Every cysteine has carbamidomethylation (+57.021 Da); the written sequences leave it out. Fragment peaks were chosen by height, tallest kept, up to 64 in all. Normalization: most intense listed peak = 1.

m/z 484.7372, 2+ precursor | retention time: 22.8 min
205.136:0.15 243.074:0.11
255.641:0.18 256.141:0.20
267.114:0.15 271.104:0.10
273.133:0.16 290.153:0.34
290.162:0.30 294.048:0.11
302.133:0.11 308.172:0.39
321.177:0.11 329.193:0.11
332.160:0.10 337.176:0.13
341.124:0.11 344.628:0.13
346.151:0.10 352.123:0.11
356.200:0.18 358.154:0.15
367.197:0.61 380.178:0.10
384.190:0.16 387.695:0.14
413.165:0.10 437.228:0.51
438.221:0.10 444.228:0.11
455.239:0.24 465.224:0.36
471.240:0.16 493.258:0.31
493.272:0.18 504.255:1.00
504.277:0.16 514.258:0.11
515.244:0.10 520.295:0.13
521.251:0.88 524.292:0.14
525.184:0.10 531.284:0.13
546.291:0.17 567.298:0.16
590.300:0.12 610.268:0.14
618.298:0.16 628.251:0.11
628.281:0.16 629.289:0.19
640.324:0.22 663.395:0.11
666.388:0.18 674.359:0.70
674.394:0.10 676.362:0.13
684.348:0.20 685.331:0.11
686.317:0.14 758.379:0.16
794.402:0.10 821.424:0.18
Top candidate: M(+15.99)FGIHYGK
Probability correct: 0.95
Molecular formula: C45H65N11O11S; Precursor error: +1.3 ppm; Intensity explained: 25%; Bond coverage: 4 of 7; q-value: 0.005; Observed mass: 967.460 Da
Fragment matches:
205.136:0.15[unknown] 243.074:0.11[unknown]
255.641:0.18[unknown] 256.141:0.20[unknown]
267.114:0.15[a2] 271.104:0.10[unknown]
273.133:0.16[unknown] 290.153:0.34[unknown]
290.162:0.30[unknown] 294.048:0.11[unknown]
302.133:0.11[unknown] 308.172:0.39[int(GIH)]
321.177:0.11[unknown] 329.193:0.11[unknown]
332.160:0.10[unknown] 337.176:0.13[unknown]
341.124:0.11[unknown] 344.628:0.13[unknown]
346.151:0.10[unknown] 352.123:0.11[unknown]
356.200:0.18[unknown] 358.154:0.15[unknown]
367.197:0.61[y3] 380.178:0.10[unknown]
384.190:0.16[unknown] 387.695:0.14[unknown]
413.165:0.10[unknown] 437.228:0.51[unknown]
438.221:0.10[unknown] 444.228:0.11[unknown]
455.239:0.24[int(FGIH)] 465.224:0.36[unknown]
471.240:0.16[unknown] 493.258:0.31[unknown]
493.272:0.18[unknown] 504.255:1.00[y4]
504.277:0.16[unknown] 514.258:0.11[unknown]
515.244:0.10[unknown] 520.295:0.13[unknown]
521.251:0.88[unknown] 524.292:0.14[unknown]
525.184:0.10[unknown] 531.284:0.13[unknown]
546.291:0.17[unknown] 567.298:0.16[unknown]
590.300:0.12[unknown] 610.268:0.14[unknown]
618.298:0.16[unknown] 628.251:0.11[unknown]
628.281:0.16[unknown] 629.289:0.19[unknown]
640.324:0.22[unknown] 663.395:0.11[unknown]
666.388:0.18[unknown] 674.359:0.70[y6]
674.394:0.10[unknown] 676.362:0.13[unknown]
684.348:0.20[unknown] 685.331:0.11[unknown]
686.317:0.14[unknown] 758.379:0.16[unknown]
794.402:0.10[unknown] 821.424:0.18[y7]

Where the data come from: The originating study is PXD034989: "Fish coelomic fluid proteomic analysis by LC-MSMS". Digestion enzyme: trypsin. Mass spectrometer: timsTOF Pro.